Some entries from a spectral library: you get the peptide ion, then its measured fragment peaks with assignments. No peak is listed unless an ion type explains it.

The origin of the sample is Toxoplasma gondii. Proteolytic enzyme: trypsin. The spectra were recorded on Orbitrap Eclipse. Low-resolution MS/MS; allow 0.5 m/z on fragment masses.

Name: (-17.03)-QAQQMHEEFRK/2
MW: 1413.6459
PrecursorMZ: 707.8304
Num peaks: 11
129.2 74 y(1)-H2O
147.1 88 y(1)
311.2 76 b(3)
439.2 81 b(4)
450.2 40 y(3)
561.4 44 y(4)-H2O
634.9 35 b(10)²⁺
698.7 50 prec-H2O²⁺
845.5 100 y(6)
846.5 45 y(6) M+1
976.6 51 y(7)
Probability correct: 99%

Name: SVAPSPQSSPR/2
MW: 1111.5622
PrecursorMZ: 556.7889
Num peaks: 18
157.1 16 y(1)-H2O
159.1 44 a(2)
175.1 13 y(1)
187.1 64 b(2)
258.1 12 b(3)
336.3 84 y(6)²⁺
428.4 49 y(8)²⁺
446.3 15 y(4)
463.9 28 y(9)²⁺
574.3 13 y(5)
671.4 60 y(6)
672.6 15 y(6) M+1
758.4 17 y(7)
759.6 9 y(7) M+1
855.5 100 y(8)
856.5 32 y(8) M+1
926.6 25 y(9)
927.5 13 y(9) M+1
Probability correct: 99%

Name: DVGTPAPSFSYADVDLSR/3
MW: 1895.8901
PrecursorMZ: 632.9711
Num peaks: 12
120.1 100 imm. F
136.1 35 imm. Y
187.1 21 a(2) or b(4)²⁺
215.1 11 b(2)
375.3 11 y(3)
490.3 17 y(4)
589.4 18 y(5)
679.0 13 y(12)²⁺
704.5 25 y(6) or b(14)²⁺
762.9 11 y(14)²⁺
775.5 23 y(7)
1025.6 13 y(9)
Probability correct: 99%

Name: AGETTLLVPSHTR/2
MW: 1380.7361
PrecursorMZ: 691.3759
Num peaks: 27
129.0 9 b(2)
175.1 4 y(1)
258.1 8 b(3)
341.1 4 b(4)-H2O
359.2 5 b(4)
442.3 11 b(5)-H2O
460.3 5 b(5)
500.3 5 y(4)
555.4 12 b(6)-H2O
573.3 10 b(6)
579.3 4 y(5)-H2O
580.3 5 y(5)-NH3
597.4 100 y(5)
598.4 26 y(5) M+1
658.5 5 a(7)
668.4 7 b(7)-H2O
682.6 6 prec-H2O²⁺
686.5 7 b(7)
696.5 46 y(6)
697.5 16 y(6) M+1
809.6 66 y(7)
810.6 22 y(7) M+1
922.6 29 y(8)
923.6 15 y(8) M+1
1023.7 19 y(9)
1024.7 10 y(9) M+1
1124.7 7 y(10)
Probability correct: 99%